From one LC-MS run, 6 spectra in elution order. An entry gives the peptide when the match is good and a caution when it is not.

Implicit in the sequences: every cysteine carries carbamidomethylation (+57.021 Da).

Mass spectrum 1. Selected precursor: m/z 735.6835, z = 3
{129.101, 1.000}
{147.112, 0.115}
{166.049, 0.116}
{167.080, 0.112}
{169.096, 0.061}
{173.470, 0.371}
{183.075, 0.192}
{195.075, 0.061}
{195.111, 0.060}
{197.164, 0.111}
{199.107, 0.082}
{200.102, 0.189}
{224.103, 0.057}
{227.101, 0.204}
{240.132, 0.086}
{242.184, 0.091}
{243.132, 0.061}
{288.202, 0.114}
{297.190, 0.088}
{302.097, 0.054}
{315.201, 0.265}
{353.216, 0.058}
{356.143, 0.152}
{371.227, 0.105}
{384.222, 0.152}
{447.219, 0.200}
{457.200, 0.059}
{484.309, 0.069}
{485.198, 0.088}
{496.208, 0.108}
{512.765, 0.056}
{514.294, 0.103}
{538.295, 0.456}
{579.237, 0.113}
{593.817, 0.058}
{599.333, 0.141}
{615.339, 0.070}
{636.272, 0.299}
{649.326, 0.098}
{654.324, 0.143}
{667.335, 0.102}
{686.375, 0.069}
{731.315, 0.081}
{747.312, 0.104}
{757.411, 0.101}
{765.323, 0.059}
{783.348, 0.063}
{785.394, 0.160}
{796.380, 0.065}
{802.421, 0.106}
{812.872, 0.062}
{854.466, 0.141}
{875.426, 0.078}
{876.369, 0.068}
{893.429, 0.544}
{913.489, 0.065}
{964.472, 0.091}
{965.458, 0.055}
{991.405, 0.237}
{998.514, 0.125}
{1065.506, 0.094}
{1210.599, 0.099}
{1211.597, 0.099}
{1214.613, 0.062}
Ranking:
1) KLELDGEKETAPEEPGS(+79.97)PAK (99%)
Theoretical neutral mass: 2204.0250 Da; Species: Homo sapiens; Stretches of unproven order: K1-L2, G6-E7, E9-A11, P12-E13, P15-S17, P18-A19
Peaks accounted for: y1 147.11; y3 315.20; y6 636.27; y7 765.32; y9 991.41; y9(2+) 496.21; b2 242.18; b3 371.23; b4 484.31; b5 599.33; b7 785.39; b8 913.49; b11 1214.61; y1-H2O 129.10; y3-H2O 297.19; y4-H3PO4 384.22; y6-H3PO4 538.30; y7-H3PO4 667.34; y7-H2O 747.31; y8-H3PO4 796.38; y9-H3PO4 893.43; y9-H3PO4(2+) 447.22; y10-H3PO4 964.47; y11-H3PO4 1065.51; b3-H2O 353.22; b9-H2O(2+) 512.77; int(AP) 169.10; int(PE-CO) 199.11; int(PE) 227.10; int(LE) 243.13; int(DGE) 302.10; int(PEE) 356.14

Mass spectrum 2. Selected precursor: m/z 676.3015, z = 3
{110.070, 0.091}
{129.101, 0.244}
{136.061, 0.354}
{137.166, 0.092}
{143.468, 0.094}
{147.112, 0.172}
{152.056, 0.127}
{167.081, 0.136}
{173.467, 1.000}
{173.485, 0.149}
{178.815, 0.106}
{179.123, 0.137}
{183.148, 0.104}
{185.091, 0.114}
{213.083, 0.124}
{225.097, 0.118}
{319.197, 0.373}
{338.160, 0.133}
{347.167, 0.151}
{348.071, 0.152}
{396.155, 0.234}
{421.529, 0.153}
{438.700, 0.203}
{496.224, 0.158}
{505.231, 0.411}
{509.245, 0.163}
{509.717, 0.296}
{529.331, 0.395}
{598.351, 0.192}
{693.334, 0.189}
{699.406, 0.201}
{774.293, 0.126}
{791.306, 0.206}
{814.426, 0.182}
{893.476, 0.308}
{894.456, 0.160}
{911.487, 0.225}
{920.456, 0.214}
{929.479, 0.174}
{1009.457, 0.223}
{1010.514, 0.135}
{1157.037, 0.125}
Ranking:
1) KSHSS(+79.97)PSLNPDTS(+79.97)PITAK (55%)
2) KS(+79.97)HSSPSLNPDTS(+79.97)PITAK (15%)
3) KSHS(+79.97)SPSLNPDTS(+79.97)PITAK (15%)
4) KSHSSPS(+79.97)LNPDTS(+79.97)PITAK (10%)
The fragments leave the site open.
Species: Homo sapiens
Peaks accounted for, assuming the first: y1 147.11; y3 319.20; y5 529.33; y9 1009.46; y9(2+) 505.23; b7 791.31; b7(2+) 396.16; b9(2+) 509.72; y1-H2O 129.10; y6-H3PO4 598.35; y7-H3PO4 699.41; y8-H3PO4 814.43; y9-H3PO4 911.49; y9-H2O(2+) 496.22; b5-H3PO4 509.25; b7-H3PO4 693.33; b7-H3PO4(2+) 347.17; b9-H3PO4 920.46; int(PS-H2O) 167.08; int(PS) 185.09; int(SH) 225.10; immonium H 110.07

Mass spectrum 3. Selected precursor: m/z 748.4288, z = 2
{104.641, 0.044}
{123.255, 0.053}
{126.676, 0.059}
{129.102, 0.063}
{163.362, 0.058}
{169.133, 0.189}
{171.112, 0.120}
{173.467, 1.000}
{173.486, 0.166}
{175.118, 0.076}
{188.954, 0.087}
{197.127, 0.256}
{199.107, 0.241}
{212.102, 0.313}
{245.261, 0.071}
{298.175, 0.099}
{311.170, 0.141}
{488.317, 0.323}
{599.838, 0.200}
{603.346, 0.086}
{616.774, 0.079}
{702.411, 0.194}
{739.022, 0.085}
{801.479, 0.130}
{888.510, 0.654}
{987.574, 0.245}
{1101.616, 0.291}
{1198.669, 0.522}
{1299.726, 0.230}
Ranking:
1) VPTAAGAWLLRGQR (60%)
2) something unlisted (40%)
Peaks accounted for: y1 175.12; y11 1198.67; y11(2+) 599.84; y12 1299.73; b2 197.13; b3 298.18; a2 169.13

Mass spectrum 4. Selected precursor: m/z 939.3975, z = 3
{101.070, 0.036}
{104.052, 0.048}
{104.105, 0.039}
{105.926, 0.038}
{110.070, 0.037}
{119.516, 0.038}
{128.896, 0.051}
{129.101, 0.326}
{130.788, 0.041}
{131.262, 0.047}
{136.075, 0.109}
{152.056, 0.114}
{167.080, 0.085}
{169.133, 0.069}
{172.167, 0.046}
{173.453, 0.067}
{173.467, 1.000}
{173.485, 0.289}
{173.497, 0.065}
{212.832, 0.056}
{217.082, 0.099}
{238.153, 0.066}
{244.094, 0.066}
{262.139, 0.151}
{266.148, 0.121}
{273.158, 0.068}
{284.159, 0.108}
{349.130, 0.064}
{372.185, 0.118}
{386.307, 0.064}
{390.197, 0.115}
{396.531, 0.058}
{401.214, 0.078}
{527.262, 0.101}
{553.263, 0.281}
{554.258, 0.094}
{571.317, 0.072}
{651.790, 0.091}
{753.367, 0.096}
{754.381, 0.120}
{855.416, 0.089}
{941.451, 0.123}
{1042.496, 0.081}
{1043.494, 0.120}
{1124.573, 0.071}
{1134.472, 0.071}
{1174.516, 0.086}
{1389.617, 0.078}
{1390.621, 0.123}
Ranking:
1) SGKQGS(+79.97)PDQVS(+79.97)PVSEMTSTSLYQDK (90%)
Theoretical neutral mass: 2815.1661 Da; Species: Homo sapiens; Stretches of unproven order: S1-K3, G5-V13, E15-M16, S18-T19, S20-L21, D24-K25
Peaks accounted for: y2 262.14; y3 390.20; y4 553.26; y6 753.37; y8 941.45; y9 1042.50; y11(2+) 651.79; y12 1389.62; b3 273.16; b4 401.21; y1-H2O 129.10; y3-H2O 372.19; b6-H3PO4 527.26; int(PVS-H2O) 266.15; int(PVS) 284.16; immonium Q 101.07; immonium M 104.05; immonium Y 136.08; y12 13C 1390.62

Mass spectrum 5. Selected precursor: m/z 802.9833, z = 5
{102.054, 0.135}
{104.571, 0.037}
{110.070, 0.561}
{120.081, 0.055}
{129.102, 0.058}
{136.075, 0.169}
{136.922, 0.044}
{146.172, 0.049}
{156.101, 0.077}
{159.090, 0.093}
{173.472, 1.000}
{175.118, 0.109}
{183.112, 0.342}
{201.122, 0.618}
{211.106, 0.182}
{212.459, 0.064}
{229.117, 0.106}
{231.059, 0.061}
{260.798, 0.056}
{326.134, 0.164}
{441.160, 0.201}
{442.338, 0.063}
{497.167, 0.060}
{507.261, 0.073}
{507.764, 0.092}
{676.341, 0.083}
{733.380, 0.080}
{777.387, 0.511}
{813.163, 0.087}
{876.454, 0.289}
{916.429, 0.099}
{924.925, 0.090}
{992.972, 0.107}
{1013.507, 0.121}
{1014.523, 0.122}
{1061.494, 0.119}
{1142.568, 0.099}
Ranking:
1) EVDDLEQWIAEREVVAGSHELGQDYEHVTMLQER (60%)
2) something unlisted (40%)
Peaks accounted for: y1 175.12; y5 676.34; y6 777.39; y7 876.45; y8 1013.51; y8(2+) 507.26; y9 1142.57; b2 229.12; b2-H2O 211.11; b3-H2O 326.13; b4-H2O 441.16; a1 102.05; a2 201.12; int(DD) 231.06; immonium H 110.07; immonium Y 136.08; immonium W 159.09; y8(2+) 13C 507.76

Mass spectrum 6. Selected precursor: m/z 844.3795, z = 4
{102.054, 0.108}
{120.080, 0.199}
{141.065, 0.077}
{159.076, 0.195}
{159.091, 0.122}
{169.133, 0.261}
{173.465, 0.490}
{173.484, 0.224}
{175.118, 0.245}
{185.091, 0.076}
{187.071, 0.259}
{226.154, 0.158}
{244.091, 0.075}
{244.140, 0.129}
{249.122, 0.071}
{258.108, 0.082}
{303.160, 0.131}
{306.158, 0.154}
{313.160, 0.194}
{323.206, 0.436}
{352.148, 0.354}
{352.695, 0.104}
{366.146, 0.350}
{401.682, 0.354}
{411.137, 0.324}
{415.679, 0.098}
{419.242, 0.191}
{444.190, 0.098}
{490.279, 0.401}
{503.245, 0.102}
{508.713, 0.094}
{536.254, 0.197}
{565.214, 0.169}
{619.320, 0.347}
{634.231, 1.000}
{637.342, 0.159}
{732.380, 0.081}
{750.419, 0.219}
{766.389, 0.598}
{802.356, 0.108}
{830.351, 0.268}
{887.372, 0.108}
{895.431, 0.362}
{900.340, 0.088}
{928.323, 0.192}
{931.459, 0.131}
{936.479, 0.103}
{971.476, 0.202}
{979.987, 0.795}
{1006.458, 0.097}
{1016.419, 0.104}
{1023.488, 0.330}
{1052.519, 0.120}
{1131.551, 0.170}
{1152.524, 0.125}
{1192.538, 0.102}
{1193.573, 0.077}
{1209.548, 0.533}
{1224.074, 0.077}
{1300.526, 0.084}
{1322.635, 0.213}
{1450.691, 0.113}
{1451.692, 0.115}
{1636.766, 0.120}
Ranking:
1) SRS(+79.97)PGS(+79.97)PVGEGTGSPPKWQIGEQEFEALMR (95%)
Theoretical neutral mass: 3373.4840 Da; Species: Homo sapiens; Stretches of unproven order: S1-R2, P4-G5, S6-V8, G9-S14, P16-K17
Peaks accounted for: y1 175.12; y2 306.16; y3 419.24; y4 490.28; y5 619.32; y6 766.39; y7 895.43; y8 1023.49; y9 1152.52; y10 1209.55; y11 1322.64; y12 1450.69; y13 1636.77; y15(2+) 931.46; y16(2+) 979.99; y22(2+) 1224.07; b2 244.14; b3 411.14; b5 565.21; b8 928.32; y8-NH3 1006.46; y8-H2O(2+) 503.25; y16-NH3(2+) 971.48; b3-H3PO4 313.16; b6-H3PO4 634.23; b7-H3PO4(2+) 366.15; b8-H3PO4 830.35; b8-H3PO4(2+) 415.68; b9-H3PO4 887.37; b9-H3PO4(2+) 444.19; b10-H3PO4 1016.42; b10-H3PO4(2+) 508.71; int(GT-H2O) 141.07; int(GT) 159.08; int(SP) 185.09; int(GE) 187.07; int(PK) 226.15; int(GEG) 244.09; int(EQ) 258.11; int(PPK) 323.21; int(PPKWQ) 637.34; immonium E 102.05; immonium F 120.08; immonium W 159.09; y12 13C 1451.69

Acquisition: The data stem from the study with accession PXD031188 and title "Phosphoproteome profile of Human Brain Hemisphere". The specimen is from Homo sapiens. Sample conditions: material: brain, frontal cortex; hemisphere: left; extract: TiO2 phosphopeptide enrichment. The peptides come from proteins digested with trypsin. The measurements used Orbitrap Fusion as the mass spectrometer and HCD for fragmentation.